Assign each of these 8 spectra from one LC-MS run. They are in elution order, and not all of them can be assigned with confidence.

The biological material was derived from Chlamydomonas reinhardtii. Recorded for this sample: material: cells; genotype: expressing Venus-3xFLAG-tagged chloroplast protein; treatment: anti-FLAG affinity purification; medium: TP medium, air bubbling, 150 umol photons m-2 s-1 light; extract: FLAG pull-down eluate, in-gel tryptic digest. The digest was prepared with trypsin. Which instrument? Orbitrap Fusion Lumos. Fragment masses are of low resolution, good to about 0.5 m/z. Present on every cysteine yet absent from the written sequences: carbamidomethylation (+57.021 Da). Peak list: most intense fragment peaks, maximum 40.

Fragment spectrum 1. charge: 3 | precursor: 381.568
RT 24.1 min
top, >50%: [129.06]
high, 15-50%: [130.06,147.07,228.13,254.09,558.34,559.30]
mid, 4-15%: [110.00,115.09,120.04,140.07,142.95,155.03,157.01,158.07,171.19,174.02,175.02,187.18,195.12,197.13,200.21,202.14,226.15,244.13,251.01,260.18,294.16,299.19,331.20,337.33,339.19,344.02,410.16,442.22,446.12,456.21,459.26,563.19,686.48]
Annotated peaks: 129.06: y1-H2O, 558.34: y5, 147.07: y1, 686.48: y6, 331.20: y3, 442.22: b9²⁺ or y4-NH3, 202.14: b2, 459.26: y4, 174.02: a2, 260.18: y2
Top candidate: NSGVVKVQALK, 65% / NSGVVKVQAIK, 35%
The sequence fits with Ile and with Leu.

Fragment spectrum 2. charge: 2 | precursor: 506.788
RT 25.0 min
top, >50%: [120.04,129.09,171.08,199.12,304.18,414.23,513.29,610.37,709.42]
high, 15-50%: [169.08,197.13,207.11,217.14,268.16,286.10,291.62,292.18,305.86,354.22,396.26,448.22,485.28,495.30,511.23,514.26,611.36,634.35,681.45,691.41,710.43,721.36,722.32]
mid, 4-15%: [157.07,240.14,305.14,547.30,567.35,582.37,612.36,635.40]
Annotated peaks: 709.42: b7, 304.18: y3, 513.29: b5, 610.37: b6, 414.23: b4, 129.09: a2, 286.10: b3, 495.30: b5-H2O, 710.43: b7 M+1, 207.11: y2, 681.45: a7, 268.16: b3-H2O, 691.41: b7-H2O, 611.36: b6 M+1, 485.28: a5, 514.26: b5 M+1, 305.86: b6²⁺, 396.26: b4-H2O, 582.37: a6, 157.07: b2
Top candidate: VGEKVPVPTS, 99%

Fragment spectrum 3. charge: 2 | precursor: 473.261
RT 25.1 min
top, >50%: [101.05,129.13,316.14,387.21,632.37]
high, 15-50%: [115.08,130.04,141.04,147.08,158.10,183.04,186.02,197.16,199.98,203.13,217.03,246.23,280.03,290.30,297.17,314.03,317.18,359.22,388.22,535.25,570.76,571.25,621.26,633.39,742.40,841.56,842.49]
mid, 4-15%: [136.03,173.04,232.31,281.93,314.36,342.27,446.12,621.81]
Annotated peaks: 632.37: y6, 129.13: y1-H2O, 158.10: a2, 388.22: y4, 633.39: y6 M+1, 147.08: y1, 246.23: y2, 314.03: b3, 186.02: b2, 297.17: b3-NH3, 742.40: y7-H2O, 535.25: y5
Top candidate: NAQPFAAVK, 99%

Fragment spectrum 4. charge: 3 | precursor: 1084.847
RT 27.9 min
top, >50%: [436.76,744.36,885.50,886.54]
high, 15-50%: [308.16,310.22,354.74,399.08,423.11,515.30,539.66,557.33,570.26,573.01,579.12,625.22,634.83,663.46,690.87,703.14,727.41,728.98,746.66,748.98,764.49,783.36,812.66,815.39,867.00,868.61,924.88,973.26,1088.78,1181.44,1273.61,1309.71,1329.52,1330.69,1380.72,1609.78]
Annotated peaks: 885.50: y9, 744.36: b8, 436.76: b10²⁺, 1329.52: y13, 308.16: y6²⁺, 1330.69: y13 M+1, 570.26: b6, 515.30: y5, 727.41: b8-NH3, 1380.72: a16, 815.39: b9
Top candidate: RALAASSSAGSGSAYAAEDEAGEEEPSSVAAVVR, 60%

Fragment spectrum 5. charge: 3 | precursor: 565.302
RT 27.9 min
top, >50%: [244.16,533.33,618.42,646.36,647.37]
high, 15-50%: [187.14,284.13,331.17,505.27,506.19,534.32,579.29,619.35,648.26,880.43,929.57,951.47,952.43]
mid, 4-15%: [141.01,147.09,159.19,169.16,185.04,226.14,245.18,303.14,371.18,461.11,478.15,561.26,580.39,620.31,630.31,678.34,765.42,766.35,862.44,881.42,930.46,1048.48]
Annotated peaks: 646.36: b6, 533.33: b5, 244.16: y2, 647.37: b6 M+1, 505.27: a5 or y15-H2O³⁺, 579.29: y5, 880.43: y8, 331.17: y3, 951.47: y9, 929.57: b9, 534.32: b5 M+1, 952.43: y9 M+1, 147.09: y1, 765.42: y7, 678.34: y6, 580.39: y5 M+1, 881.42: y8 M+1, 478.15: y4, 1048.48: y10, 226.14: y2-H2O, 561.26: y5-H2O, 930.46: b9 M+1, 766.35: y7 M+1, 303.14: b2-NH3, 862.44: y8-H2O
Top candidate: YRAAALPADSVTFSPK, 99%

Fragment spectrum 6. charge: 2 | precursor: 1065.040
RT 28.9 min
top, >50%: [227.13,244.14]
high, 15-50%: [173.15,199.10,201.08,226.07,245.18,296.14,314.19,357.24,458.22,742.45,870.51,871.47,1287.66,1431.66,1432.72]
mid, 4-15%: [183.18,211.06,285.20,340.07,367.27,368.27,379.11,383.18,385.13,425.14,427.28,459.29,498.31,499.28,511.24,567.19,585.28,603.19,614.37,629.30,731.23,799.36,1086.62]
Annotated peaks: 244.14: y2, 227.13: y2-NH3, 296.14: b3-H2O, 314.19: b3, 458.22: y4, 871.47: a10, 742.45: y8, 870.51: y10, 226.07: y2-H2O, 357.24: y3, 201.08: b2, 1287.66: y15, 1431.66: y17, 173.15: a2, 1086.62: y12, 614.37: y6, 183.18: b2-H2O, 383.18: a4
Top candidate: ISLPESAGSGSGSEGAGAGVTLPK, 90%

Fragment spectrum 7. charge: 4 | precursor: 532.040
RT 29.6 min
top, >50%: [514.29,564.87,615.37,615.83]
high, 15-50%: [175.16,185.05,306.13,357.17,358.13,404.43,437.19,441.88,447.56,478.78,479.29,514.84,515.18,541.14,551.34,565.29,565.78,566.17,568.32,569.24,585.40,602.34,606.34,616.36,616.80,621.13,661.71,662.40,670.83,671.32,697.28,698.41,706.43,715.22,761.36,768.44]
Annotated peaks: 564.87: y10²⁺, 615.37: y11²⁺, 514.29: y9²⁺, 697.28: b6, 175.16: y1, 585.40: b11²⁺ or y5-NH3, 768.44: b7, 568.32: b5, 602.34: y5, 551.34: b5-NH3, 437.19: b4-H2O, 715.22: y13²⁺
Top candidate: NPQDIEAQTTALQIASLRR, 99%

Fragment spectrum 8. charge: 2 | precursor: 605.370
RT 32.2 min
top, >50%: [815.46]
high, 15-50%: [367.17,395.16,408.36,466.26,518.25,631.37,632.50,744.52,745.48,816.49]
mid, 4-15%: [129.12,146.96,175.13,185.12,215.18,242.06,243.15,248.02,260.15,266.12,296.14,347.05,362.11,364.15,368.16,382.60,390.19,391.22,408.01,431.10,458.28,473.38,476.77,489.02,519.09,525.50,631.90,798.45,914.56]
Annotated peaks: 815.46: y7, 395.16: b4, 744.52: y6, 631.37: y5, 816.49: y7 M+1, 367.17: a4, 466.26: b5, 518.25: y4, 408.36: y7²⁺, 390.19: y3, 914.56: y8, 175.13: y1, 798.45: y7-NH3, 458.28: y8²⁺, 296.14: b3
Top candidate: [-17.0265]-QALVALLKSQR, 99%